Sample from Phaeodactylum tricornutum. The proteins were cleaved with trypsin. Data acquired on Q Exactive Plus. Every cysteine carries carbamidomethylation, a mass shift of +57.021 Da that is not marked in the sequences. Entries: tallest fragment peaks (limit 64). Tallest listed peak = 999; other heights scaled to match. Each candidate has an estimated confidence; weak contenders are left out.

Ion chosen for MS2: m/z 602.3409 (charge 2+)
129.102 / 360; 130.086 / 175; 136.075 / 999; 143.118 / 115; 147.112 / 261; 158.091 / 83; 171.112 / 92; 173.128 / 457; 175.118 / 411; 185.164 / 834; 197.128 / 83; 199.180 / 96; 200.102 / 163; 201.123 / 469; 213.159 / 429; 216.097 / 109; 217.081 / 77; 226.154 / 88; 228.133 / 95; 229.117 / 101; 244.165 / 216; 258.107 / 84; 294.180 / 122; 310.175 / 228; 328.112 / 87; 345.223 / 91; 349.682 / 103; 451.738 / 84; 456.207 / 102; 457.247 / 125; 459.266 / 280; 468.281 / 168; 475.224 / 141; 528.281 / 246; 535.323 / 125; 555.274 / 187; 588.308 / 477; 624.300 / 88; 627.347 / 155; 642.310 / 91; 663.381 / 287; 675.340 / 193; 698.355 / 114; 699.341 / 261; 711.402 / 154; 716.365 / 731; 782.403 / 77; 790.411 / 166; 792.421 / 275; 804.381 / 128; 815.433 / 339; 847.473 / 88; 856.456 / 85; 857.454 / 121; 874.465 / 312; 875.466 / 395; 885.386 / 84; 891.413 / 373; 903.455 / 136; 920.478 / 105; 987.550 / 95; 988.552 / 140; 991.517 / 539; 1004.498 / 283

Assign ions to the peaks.
147.112 (y1 +K), 294.180 (y2 +F), 535.323 (y5 +GAL), 663.381 (y7 +GA), 792.421 (y8 +E), 920.478 (y9 +Q), 991.517 (y10 +A), 213.159 (b2 +IV), 129.102 (y1-H2O), 130.086 (y1-NH3), 903.455 (y9-NH3), 451.738 (y9-H2O++), 185.164 (a2), 200.102 (internal AGA), 258.107 (internal EGA)

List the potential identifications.
IVAQEGAGALFK, probability 99%
Likely interfering peptide: KPDDVSQDEYVAFYK, 3+, precursor 601.95. Ions: 226.154 (b2), 310.175 (y2), 456.207 (b4), 528.281 (y4), 555.274 (b5), 627.347 (y5), 642.310 (b6), 790.411 (y6), 885.386 (b8)